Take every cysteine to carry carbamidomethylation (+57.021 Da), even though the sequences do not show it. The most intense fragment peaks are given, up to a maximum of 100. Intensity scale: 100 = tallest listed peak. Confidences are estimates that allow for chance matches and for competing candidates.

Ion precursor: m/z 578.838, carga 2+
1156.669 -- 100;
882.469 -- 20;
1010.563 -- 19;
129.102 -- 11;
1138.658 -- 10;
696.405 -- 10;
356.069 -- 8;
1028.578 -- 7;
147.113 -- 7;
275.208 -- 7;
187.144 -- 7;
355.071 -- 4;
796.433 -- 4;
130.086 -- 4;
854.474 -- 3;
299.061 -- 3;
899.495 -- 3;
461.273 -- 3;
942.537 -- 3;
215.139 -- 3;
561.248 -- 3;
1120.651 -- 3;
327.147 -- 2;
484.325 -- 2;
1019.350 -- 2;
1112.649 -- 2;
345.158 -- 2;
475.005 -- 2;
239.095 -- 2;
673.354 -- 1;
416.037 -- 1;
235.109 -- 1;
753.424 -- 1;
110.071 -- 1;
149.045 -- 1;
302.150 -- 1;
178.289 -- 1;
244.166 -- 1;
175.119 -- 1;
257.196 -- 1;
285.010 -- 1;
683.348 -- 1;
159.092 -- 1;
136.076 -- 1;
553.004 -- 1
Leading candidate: TLIRPDGEKK
Certainty: 0.99
Modified residues: none
Source protein: Large ribosomal subunit protein uL23 (RPL23A, P62750)
Residues: 126-135
Residues the ladder does not order: T1-L2, I3-R4, P5-D6
Ions assigned:
y1-H2O	129.102
y1-NH3	130.086
y1	147.113
a2	187.144
b2	215.139
y2-H2O	257.196
y2	275.208
y4	461.273
b4	484.325
y6	673.354
b6	696.405
b7	753.424
a8	854.474
b8	882.469
y8	942.537
b9	1010.563
prec	1156.669

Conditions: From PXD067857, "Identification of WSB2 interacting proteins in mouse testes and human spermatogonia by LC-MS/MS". The study's record names Homo sapiens and Mus musculus. Conditions of this sample: material: spermatogonia cell line lysate; treatment: anti-WSB2 pull-down. The peptides come from proteins digested with trypsin. The data come from Orbitrap Fusion Lumos. Fragment m/z values are singly charged equivalents where a charge could be assigned, and as recorded otherwise.